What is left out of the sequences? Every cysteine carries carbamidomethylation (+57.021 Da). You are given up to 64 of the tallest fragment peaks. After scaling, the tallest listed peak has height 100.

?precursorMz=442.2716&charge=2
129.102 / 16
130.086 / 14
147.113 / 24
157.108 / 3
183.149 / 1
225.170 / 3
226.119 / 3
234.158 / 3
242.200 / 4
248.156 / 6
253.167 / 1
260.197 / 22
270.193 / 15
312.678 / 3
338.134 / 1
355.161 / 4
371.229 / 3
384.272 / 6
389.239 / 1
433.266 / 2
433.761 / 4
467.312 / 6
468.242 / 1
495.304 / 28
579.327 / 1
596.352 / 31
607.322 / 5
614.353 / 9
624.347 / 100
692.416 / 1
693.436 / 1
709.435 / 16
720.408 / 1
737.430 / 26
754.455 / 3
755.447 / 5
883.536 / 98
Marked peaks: 624.347: b(5)+, 883.536: precursor+, 596.352: a(5)+, 495.304: b(4)+, 737.430: b(6)+, 147.113: y(1)+, 260.197: y(2)+, 709.435: a(6)+, 129.102: y(1)-H2O+, 270.193: b(2)+, 130.086: y(1)-NH3+, 614.353: y(5)+, 248.156: b(4)++, 467.312: a(4)+, 607.322: b(5)-NH3+, 242.200: a(2)+, 433.761: precursor-NH3++, 355.161: int PQE, 371.229: y(3)-H2O+, 226.119: int PQ, 312.678: b(5)++, 433.266: precursor-H2O++, 720.408: b(6)-NH3+, 253.167: b(2)-NH3+, 468.242: int IPQE, 389.239: y(3)+
Possible sequences:
- RIPQELK	0.80
Measured neutral mass: 882.529 Da

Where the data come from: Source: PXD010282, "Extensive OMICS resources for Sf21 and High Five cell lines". The study covers Spodoptera frugiperda and Trichoplusia ni. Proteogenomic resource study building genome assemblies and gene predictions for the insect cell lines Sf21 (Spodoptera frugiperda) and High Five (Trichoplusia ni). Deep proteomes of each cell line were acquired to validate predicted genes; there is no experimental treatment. The sample: strain: High Five; material: cells; extract: tryptic peptides, high pH reversed-phase prefractionated; method: MaxQuant Andromeda peak list, HCD FTMS. The digest was prepared with trypsin. Fragment m/z values are singly charged equivalents where a charge could be assigned, and as recorded otherwise.